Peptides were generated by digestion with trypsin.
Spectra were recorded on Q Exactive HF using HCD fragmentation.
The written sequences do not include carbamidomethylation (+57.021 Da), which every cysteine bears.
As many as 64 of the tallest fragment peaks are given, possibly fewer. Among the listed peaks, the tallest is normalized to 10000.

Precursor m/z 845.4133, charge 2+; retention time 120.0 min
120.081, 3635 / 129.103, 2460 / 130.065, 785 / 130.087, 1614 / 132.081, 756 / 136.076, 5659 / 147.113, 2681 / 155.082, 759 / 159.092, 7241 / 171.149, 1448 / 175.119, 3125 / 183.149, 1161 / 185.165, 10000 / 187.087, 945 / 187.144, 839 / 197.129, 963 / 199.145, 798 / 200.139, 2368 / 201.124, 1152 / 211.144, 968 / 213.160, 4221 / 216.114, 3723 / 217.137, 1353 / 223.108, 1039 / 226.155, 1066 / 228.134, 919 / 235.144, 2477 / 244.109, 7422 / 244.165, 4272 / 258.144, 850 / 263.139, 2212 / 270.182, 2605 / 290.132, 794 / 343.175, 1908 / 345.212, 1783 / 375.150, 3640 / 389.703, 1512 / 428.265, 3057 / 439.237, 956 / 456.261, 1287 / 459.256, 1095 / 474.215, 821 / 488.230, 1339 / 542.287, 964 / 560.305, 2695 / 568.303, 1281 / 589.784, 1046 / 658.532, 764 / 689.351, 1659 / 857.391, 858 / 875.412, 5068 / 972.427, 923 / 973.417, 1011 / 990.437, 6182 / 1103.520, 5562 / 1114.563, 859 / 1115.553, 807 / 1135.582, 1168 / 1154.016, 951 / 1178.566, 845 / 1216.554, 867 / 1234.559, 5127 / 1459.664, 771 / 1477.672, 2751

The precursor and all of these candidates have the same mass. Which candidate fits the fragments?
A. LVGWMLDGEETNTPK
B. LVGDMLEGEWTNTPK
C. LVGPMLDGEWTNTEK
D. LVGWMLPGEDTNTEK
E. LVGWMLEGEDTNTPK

It is A, LVGWMLDGEETNTPK. The b and y ion matches total 14 for A, 9 for B, 4 for C, 8 for D and 12 for E.

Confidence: 99%
Peak identities:
185.165 → a2
244.109 → internal-GW
159.092 → immonium W
990.437 → y9
1103.520 → y10
1234.559 → y11
875.412 → y8
244.165 → y2
213.160 → b2
216.114 → internal-GW-28
375.150 → internal-GWM
428.265 → a4
1477.672 → y13
560.305 → y5
147.113 → y1
270.182 → b3
129.103 → y1-18
343.175 → internal-VGW
345.212 → y3
689.351 → y6
130.087 → y1-17
488.230 → internal-GWML
456.261 → b4
459.256 → y4
226.155 → y2-18
973.417 → y9-17
972.427 → y9-18
1216.554 → y11-18
857.391 → y8-18
474.215 → internal-VGWM
1459.664 → y13-18